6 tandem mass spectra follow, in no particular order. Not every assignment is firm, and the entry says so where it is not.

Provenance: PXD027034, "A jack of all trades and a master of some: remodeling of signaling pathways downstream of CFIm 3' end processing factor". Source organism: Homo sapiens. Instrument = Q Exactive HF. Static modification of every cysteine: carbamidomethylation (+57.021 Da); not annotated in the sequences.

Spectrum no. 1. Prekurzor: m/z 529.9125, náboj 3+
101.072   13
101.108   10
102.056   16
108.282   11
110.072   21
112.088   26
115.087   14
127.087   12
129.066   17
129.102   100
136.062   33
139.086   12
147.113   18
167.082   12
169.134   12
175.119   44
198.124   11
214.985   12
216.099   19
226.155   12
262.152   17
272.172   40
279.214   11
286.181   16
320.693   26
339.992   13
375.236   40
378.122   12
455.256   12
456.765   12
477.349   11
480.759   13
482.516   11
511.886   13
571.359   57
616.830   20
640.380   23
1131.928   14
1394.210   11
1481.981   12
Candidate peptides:
1. TNTM[+15.9949]NGSKS[+79.9663]PVISR	strong
Protein's organism: Homo sapiens
Annotation:
ion	m/z
y1	175.119
y2	262.152
y3	375.236
y5	571.359
y5 2+	286.181
b2	216.099
y6-H3PO4	640.380
y6-H3PO4 2+	320.693
y9-H3PO4 2+	456.765
K immonium	101.108
R-NH3 immonium	112.088

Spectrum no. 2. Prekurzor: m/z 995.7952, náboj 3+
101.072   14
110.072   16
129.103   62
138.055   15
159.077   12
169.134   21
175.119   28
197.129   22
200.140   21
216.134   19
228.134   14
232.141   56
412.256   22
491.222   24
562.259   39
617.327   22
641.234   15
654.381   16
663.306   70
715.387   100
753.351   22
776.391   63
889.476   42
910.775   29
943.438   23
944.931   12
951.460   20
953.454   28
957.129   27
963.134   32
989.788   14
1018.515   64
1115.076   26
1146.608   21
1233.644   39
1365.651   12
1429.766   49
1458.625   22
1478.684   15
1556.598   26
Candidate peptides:
1. ASPSCSS[+79.9663]PTRDSSGVPVSKELLTAGSDGR	weak
2. ASPSCS[+79.9663]SPTRDSSGVPVSKELLTAGSDGR	very weak
3. ASPS[+79.9663]CSSPTRDSSGVPVSKELLTAGSDGR	very weak
4. AS[+79.9663]PSCSSPTRDSSGVPVSKELLTAGSDGR	very weak
Protein's organism: Homo sapiens
Annotation (best match):
ion	m/z
y1	175.119
y2	232.141
y5	491.222
y6	562.259
y7	663.306
y8	776.391
y9	889.476
y10	1018.515
y11	1146.608
y12	1233.644
y12 2+	617.327
y14	1429.766
y14 2+	715.387
y22 2+	1115.076
b2	159.077
b15	1556.598
b15-H3PO4	1458.625
a3	228.134
precursor-H3PO4 3+	963.134
precursor-H2O 3+	989.788
int VP-CO	169.134
int VP	197.129
int SK	216.134
int PVSK	412.256
int PVSKEL	654.381

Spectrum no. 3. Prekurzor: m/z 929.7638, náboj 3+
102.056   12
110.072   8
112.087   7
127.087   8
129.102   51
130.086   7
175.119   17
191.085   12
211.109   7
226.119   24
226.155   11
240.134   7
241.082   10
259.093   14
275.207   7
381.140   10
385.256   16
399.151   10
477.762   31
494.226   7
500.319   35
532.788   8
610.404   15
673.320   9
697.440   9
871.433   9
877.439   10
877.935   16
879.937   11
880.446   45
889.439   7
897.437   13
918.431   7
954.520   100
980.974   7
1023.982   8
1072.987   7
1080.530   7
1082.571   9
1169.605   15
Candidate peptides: no confident match

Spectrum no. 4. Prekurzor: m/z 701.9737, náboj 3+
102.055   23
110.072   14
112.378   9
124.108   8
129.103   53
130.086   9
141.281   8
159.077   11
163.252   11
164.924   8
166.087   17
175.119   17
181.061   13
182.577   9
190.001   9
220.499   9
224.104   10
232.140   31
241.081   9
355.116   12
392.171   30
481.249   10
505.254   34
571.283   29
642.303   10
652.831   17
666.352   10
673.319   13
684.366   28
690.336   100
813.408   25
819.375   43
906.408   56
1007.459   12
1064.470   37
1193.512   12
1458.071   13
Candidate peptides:
1. SSKS[+79.9663]AGALEEGTSEGQLCGR	very weak
2. S[+79.9663]SKSAGALEEGTSEGQLCGR	very weak
3. SS[+79.9663]KSAGALEEGTSEGQLCGR	very weak
Protein's organism: Homo sapiens
Annotation (best match):
ion	m/z
y1	175.119
y2	232.140
y3	392.171
y4	505.254
y6	690.336
y7	819.375
y8	906.408
y9	1007.459
y10	1064.470
y11	1193.512
b7-H3PO4	571.283
b8-H3PO4	684.366
b9-H3PO4	813.408
int GT	159.077
E immonium	102.055

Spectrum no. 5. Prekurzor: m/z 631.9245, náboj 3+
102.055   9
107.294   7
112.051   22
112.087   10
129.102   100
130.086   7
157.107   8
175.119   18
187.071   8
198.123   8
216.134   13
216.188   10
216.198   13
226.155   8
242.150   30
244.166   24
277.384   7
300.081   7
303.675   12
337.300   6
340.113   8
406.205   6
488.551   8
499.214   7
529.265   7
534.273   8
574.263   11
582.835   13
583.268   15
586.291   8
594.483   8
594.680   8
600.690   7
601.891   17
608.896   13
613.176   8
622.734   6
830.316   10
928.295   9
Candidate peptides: unknown

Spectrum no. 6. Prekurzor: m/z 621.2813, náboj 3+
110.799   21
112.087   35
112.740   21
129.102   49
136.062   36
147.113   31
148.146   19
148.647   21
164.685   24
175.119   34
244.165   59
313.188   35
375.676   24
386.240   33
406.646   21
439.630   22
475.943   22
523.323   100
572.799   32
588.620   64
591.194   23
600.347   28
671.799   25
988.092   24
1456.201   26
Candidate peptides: unassigned